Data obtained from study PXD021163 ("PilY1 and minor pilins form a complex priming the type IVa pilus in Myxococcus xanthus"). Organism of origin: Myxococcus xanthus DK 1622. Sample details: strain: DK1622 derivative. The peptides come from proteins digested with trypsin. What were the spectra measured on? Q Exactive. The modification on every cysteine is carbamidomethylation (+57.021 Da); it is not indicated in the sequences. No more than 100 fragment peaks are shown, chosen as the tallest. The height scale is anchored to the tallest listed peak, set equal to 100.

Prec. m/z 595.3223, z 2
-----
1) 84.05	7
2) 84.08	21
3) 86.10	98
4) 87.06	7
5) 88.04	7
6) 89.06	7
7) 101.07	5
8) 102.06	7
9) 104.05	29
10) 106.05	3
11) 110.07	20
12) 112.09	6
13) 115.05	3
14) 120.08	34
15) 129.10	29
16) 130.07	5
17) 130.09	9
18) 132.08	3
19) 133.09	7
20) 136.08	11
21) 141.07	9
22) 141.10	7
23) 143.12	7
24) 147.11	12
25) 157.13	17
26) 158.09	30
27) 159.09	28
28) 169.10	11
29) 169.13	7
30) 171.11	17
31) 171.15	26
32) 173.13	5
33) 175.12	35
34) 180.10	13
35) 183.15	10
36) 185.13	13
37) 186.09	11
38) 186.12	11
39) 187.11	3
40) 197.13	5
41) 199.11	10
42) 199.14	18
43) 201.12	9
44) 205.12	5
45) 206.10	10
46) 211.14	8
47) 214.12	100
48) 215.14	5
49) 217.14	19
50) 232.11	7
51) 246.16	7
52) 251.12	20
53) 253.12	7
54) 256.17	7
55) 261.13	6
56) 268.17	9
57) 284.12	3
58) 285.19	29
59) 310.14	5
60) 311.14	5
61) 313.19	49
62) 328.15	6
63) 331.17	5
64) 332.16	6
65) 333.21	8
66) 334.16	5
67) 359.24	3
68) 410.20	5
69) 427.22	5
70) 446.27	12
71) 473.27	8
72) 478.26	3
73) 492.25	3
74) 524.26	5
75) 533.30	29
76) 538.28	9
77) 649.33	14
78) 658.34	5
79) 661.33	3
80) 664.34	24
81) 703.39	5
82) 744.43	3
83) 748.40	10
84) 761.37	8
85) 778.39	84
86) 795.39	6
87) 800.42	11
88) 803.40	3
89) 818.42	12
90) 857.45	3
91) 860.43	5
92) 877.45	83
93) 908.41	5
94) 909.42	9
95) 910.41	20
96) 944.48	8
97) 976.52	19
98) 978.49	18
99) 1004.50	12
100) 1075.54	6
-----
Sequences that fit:
#1 GGVVVNMSSIAR - 99%
PTMs: none
Elemental formula: C49H88N16O16S
Calculated mass: 1188.6285 Da
Backbone bonds with an ion: 10 of 11
Protein match: Oxidoreductase, short chain dehydrogenase/reductase family (MXAN_0211, Q1DFT0)
Taxon: Myxococcus xanthus
Residues the ladder does not order: none
Annotated peaks:
86.10 L/I immonium
87.06 a2
104.05 M immonium
112.09 R-NH3 immonium
115.05 b2
157.13 internal-IA-CO
158.09 y1-NH3
171.15 internal-VV-CO
173.13 internal-SI-CO
175.12 y1
185.13 internal-IA
186.12 a3
199.14 internal-VV
201.12 internal-SI
214.12 b3
246.16 y2
256.17 internal-GVV
285.19 a4
313.19 b4
359.24 y3
446.27 y4
533.30 y5
664.34 y6
761.37 y7-NH3
778.39 y7
860.43 y8-NH3
877.45 y8
976.52 y9